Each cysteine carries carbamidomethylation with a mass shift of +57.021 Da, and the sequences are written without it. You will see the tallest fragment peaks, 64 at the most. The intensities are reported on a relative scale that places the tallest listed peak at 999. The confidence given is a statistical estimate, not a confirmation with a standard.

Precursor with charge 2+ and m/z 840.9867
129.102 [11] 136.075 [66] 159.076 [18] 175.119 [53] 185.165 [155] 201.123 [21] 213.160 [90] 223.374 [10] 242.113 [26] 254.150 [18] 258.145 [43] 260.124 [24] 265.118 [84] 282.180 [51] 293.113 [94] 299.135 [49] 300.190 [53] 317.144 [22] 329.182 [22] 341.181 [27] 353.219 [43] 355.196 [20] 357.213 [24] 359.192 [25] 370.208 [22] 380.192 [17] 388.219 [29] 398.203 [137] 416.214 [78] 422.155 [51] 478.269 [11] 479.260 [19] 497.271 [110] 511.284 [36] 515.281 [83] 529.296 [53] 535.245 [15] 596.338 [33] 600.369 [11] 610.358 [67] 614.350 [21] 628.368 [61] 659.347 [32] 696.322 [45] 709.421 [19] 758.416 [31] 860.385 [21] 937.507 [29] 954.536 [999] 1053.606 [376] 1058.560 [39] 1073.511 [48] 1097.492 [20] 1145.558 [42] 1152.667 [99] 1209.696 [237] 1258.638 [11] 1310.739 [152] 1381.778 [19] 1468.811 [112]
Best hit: VISATGVVPVVNQIER
Posterior probability: 0.99
Modified residues: none; Elemental formula: C74H129N21O23; Theoretical neutral mass: 1679.9570 Da; Precursor mass error: +1.1 ppm; Cleavages seen: 10 of 15; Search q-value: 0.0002; Residues whose order the peaks leave open: V1-I2, P9-V10, N12-E15
Annotated peaks: 159.076 internal SA | 175.119 y1 | 185.165 a2 | 201.123 internal IS | 213.160 b2 | 242.113 internal SAT-18 | 258.145 internal TGV | 260.124 internal SAT | 282.180 b3-18 | 300.190 b3 | 317.144 internal SATG | 329.182 internal ATGV | 353.219 b4-18 | 357.213 internal TGVV | 511.284 b6-18 | 529.296 b6 | 600.369 a7 | 610.358 b7-18 | 628.368 b7 | 659.347 y5 | 709.421 b8-18 | 758.416 y6 | 937.507 y8-17 | 954.536 y8 | 1053.606 y9 | 1152.667 y10 | 1209.696 y11 | 1310.739 y12 | 1381.778 y13 | 1468.811 y14

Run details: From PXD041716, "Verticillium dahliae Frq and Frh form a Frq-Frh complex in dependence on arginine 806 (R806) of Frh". The sample analysed here came from Verticillium dahliae JR2. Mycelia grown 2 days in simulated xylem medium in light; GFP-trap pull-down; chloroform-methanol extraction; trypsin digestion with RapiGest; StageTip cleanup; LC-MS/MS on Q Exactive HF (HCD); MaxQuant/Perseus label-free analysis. Conditions of this sample: strain: JR2; material: mycelium; medium: simulated xylem medium; time: 2 days; extract: GFP pull-down eluate. Peptides were produced with trypsin as the protease. The measurements were made on Q Exactive HF. The peak lists were processed by MaxQuant, which moves fragments of known charge to their 1+ m/z.